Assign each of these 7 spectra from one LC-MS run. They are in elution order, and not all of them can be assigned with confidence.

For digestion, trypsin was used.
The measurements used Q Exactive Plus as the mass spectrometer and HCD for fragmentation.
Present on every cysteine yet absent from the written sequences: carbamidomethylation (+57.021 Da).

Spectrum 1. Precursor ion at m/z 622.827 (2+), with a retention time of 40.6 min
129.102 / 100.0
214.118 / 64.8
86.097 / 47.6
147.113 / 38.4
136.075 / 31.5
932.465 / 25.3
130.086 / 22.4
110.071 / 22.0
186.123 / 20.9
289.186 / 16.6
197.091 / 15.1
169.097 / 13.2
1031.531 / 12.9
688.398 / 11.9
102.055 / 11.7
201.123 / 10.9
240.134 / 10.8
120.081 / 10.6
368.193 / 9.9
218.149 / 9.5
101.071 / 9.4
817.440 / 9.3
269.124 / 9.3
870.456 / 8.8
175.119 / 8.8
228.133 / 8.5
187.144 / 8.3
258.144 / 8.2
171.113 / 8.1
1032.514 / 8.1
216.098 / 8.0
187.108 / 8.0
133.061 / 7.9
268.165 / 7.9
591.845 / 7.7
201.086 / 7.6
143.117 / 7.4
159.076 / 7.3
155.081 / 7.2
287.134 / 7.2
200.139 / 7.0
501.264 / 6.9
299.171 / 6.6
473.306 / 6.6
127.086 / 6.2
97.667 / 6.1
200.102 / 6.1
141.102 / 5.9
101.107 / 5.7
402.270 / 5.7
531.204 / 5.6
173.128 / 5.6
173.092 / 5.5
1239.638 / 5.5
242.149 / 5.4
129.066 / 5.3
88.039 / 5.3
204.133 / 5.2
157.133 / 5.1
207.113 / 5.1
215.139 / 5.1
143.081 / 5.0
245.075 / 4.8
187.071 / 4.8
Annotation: no assignments
Likeliest peptide: not identified

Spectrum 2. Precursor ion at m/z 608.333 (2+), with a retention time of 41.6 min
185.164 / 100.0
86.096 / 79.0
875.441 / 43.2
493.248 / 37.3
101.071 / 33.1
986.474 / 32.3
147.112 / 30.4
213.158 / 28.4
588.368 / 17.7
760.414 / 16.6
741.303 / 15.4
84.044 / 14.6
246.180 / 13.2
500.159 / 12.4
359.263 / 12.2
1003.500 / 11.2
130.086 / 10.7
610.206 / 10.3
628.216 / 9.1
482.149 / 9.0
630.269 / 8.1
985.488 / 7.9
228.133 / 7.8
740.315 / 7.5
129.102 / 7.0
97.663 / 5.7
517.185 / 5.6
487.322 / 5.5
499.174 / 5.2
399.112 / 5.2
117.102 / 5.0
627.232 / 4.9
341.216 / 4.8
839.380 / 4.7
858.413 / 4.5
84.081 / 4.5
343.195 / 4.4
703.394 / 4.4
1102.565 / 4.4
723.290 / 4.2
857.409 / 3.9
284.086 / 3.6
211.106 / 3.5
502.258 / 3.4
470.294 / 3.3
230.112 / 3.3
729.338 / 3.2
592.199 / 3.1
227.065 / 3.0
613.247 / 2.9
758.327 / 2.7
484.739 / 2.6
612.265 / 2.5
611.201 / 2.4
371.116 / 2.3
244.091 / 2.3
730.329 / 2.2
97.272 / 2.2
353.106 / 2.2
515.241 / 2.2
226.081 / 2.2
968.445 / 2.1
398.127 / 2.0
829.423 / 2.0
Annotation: 147.112: y1 | 246.180: y2 | 359.263: y3 | 487.322: y4 | 588.368: y5 | 703.394: y6 | 760.414: y7 | 875.441: y8 | 1003.500: y9 | 502.258: y9++ | 1102.565: y10 | 213.158: b2 | 341.216: b3 | 729.338: b7 | 129.102: y1-H2O | 130.086: y1-NH3 | 470.294: y4-NH3 | 343.195: y6-H2O++ | 858.413: y8-NH3 | 985.488: y9-H2O | 986.474: y9-NH3 | 493.248: y9-H2O++ | 839.380: b8-H2O | 185.164: a2 | 228.133: internal-VQ | 230.112: internal-TQ | 244.091: internal-QN(+0.98) | 84.044: Q-NH3 immonium | 84.081: K-NH3 immonium | 86.096: L/I immonium | 101.071: Q immonium
Likeliest peptide: IVQN(+0.98)GDTQLVK (prob. 0.99)
PTMs: deamidation on N4

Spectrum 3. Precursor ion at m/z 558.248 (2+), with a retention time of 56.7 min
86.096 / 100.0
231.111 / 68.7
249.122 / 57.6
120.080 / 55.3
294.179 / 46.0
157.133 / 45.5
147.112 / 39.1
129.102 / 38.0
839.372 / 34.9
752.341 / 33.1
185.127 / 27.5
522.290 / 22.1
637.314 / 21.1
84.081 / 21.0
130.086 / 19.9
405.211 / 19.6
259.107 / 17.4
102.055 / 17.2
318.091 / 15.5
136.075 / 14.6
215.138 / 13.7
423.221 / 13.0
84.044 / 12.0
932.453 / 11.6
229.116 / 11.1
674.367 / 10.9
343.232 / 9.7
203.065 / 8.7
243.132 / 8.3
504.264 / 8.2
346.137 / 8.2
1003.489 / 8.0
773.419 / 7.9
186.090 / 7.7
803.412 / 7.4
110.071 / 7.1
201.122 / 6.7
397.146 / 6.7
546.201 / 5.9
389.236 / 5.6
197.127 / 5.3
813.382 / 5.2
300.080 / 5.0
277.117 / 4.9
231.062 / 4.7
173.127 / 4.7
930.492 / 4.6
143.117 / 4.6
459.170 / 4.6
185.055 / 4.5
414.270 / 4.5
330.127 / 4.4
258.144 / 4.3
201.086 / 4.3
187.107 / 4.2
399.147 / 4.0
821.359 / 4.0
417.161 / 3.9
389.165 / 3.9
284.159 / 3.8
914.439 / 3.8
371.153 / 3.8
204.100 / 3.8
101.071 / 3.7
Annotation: 147.112: y1 | 294.179: y2 | 423.221: y3 | 522.290: y4 | 637.314: y5 | 752.341: y6 | 839.372: y7 | 277.117: b2 | 129.102: y1-H2O | 130.086: y1-NH3 | 405.211: y3-H2O | 821.359: y7-H2O | 259.107: b2-H2O | 346.137: b3-H2O | 102.055: a1 | 249.122: a2 | 185.055: internal-SN(+0.98)-H2O | 201.122: internal-VE-CO | 203.065: internal-SN(+0.98) | 229.116: internal-VE | 231.062: internal-N(+0.98)D | 300.080: internal-SN(+0.98)D-H2O | 318.091: internal-SN(+0.98)D | 330.127: internal-N(+0.98)DV | 417.161: internal-SN(+0.98)DV | 459.170: internal-N(+0.98)DVE | 84.044: E-H2O immonium | 84.081: K-NH3 immonium | 120.080: F immonium
Likeliest peptide: EFSN(+0.98)DVEFK (prob. 0.99)
PTMs: deamidation on N4

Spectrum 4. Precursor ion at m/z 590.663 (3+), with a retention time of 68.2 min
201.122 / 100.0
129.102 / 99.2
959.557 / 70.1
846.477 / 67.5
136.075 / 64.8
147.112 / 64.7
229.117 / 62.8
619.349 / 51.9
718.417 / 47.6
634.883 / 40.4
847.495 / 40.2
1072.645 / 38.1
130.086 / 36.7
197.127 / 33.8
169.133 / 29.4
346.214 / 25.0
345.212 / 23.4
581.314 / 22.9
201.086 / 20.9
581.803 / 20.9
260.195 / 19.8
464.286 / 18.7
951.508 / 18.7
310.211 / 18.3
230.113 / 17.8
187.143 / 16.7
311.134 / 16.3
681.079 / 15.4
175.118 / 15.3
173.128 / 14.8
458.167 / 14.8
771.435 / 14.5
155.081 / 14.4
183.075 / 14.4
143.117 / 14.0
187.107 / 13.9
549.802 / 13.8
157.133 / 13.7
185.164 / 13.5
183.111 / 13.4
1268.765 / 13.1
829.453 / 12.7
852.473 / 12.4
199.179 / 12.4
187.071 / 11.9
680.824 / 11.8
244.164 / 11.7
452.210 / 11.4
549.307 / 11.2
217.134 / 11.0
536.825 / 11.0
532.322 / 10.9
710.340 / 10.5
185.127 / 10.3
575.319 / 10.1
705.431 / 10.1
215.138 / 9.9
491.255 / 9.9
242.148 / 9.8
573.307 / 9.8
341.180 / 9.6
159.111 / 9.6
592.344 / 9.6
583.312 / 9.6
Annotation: 147.112: y1 | 532.322: y5 | 619.349: y6 | 718.417: y7 | 846.477: y8 | 959.557: y9 | 1072.645: y10 | 536.825: y10++ | 1268.765: y12 | 634.883: y12++ | 771.435: y15++ | 229.117: b2 | 129.102: y1-H2O | 130.086: y1-NH3 | 829.453: y8-NH3 | 201.122: a2 | 159.111: internal-VS-CO | 169.133: internal-PV-CO | 187.071: internal-EG | 187.107: internal-VS | 197.127: internal-PV | 230.113: internal-TGA | 242.148: internal-LQ | 310.211: internal-PVI | 341.180: internal-GSPV
Likeliest peptide: VEEGSPVILQVSTGARK (prob. 0.99)
PTMs: none

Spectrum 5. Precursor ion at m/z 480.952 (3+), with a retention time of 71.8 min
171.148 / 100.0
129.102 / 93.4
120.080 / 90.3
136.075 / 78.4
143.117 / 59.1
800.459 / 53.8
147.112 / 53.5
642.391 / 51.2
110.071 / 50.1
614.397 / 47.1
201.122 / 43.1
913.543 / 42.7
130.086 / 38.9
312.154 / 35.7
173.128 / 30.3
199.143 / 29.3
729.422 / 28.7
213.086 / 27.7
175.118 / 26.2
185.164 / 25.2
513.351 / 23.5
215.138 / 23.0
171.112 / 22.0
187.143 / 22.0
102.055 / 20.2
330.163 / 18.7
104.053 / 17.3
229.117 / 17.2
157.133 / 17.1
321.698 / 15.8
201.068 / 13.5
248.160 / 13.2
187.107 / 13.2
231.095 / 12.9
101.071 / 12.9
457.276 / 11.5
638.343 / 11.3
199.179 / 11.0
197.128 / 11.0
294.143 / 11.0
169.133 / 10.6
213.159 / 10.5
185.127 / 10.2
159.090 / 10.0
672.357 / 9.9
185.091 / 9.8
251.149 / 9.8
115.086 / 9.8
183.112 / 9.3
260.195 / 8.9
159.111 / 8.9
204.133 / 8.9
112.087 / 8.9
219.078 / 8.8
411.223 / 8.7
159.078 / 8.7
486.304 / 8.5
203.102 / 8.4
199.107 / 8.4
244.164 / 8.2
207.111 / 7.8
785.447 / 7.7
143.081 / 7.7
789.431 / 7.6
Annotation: 147.112: y1 | 513.351: y4 | 614.397: y5 | 729.422: y6 | 800.459: y7 | 913.543: y8 | 457.276: y8++ | 199.143: b2 | 129.102: y1-H2O | 130.086: y1-NH3 | 411.223: b4-H2O | 171.148: a2 | 312.154: internal-VET-H2O | 330.163: internal-VET | 102.055: E immonium | 112.087: R-NH3 immonium
Likeliest peptide: VVETVLAN(+0.98)TPLRK (prob. 0.99)
PTMs: deamidation on N8

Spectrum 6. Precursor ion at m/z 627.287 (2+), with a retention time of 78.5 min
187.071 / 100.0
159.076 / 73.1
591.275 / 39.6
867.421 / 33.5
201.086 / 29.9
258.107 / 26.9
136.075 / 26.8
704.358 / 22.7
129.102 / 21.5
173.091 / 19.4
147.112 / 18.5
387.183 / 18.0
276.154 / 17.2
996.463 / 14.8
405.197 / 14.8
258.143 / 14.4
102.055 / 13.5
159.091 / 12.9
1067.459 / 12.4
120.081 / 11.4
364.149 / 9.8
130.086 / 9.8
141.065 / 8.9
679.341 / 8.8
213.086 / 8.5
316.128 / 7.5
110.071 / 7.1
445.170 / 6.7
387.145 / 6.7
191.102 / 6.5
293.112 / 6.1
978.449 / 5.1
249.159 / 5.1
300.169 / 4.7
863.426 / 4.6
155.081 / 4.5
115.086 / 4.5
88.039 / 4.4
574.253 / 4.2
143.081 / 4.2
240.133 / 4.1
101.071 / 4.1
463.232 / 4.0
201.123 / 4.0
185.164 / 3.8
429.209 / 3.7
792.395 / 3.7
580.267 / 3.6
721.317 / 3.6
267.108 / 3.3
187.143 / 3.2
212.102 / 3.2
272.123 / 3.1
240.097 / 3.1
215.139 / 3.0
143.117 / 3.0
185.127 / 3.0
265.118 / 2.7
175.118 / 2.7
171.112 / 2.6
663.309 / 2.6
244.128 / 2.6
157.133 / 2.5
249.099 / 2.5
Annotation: 147.112: y1 | 276.154: y2 | 405.197: y3 | 591.275: y4 | 704.358: y5 | 867.421: y6 | 996.463: y7 | 187.071: b2 | 258.107: b3 | 387.145: b4 | 129.102: y1-H2O | 130.086: y1-NH3 | 258.143: y2-H2O | 387.183: y3-H2O | 574.253: y4-NH3 | 978.449: y7-H2O | 240.097: b3-H2O | 88.039: a1 | 159.076: a2 | 115.086: internal-AA-CO | 143.081: internal-AA | 173.091: internal-AQ(+0.98)-CO | 201.086: internal-AQ(+0.98) | 265.118: internal-Q(+0.98)Y-CO | 272.123: internal-AAQ(+0.98) | 293.112: internal-Q(+0.98)Y | 300.169: internal-LW | 316.128: internal-WE | 364.149: internal-AQ(+0.98)Y | 429.209: internal-LWE | 445.170: internal-WEE | 463.232: internal-YLW | 102.055: E immonium | 136.075: Y immonium | 159.091: W immonium
Likeliest peptide: DAAQ(+0.98)YLWEEK (prob. 0.99)
PTMs: deamidation on Q4

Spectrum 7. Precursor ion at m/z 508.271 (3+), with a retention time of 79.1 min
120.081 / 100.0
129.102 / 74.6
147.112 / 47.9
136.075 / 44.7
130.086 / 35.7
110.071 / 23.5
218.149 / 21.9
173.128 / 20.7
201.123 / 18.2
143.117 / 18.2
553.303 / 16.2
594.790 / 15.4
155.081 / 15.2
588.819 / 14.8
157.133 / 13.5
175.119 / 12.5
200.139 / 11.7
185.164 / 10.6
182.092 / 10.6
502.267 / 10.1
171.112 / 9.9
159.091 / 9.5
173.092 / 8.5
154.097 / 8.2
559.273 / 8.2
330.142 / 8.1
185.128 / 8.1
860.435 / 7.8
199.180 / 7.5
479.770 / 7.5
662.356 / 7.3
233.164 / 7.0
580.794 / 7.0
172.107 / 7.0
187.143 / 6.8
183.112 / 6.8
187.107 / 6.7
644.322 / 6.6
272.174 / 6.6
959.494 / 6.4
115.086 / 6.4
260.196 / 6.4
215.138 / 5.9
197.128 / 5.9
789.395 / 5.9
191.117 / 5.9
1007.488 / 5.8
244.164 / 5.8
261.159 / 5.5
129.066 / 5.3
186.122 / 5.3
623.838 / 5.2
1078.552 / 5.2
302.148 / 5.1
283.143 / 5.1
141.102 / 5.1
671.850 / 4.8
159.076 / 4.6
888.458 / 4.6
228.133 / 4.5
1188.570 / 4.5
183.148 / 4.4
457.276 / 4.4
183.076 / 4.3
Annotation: 147.112: y1 | 218.149: y2 | 479.770: y9++ | 553.303: y10++ | 588.819: y11++ | 662.356: y12++ | 129.102: y1-H2O | 130.086: y1-NH3 | 200.139: y2-H2O | 201.123: y2-NH3 | 182.092: b2-H2O | 183.076: b2-NH3 | 330.142: b3-NH3 | 559.273: b10-H2O++ | 1188.570: b11-H2O | 594.790: b11-H2O++ | 644.322: b12-H2O++ | 172.107: a2 | 502.267: p-H2O+++ | 129.066: internal-GA | 143.117: internal-AV-CO | 171.112: internal-AV | 228.133: internal-GAV | 233.164: internal-FL-CO | 261.159: internal-FL | 120.081: F immonium
Likeliest peptide: QAFAFLRN(+0.98)EGAVAK (prob. 0.90)
PTMs: deamidation on N8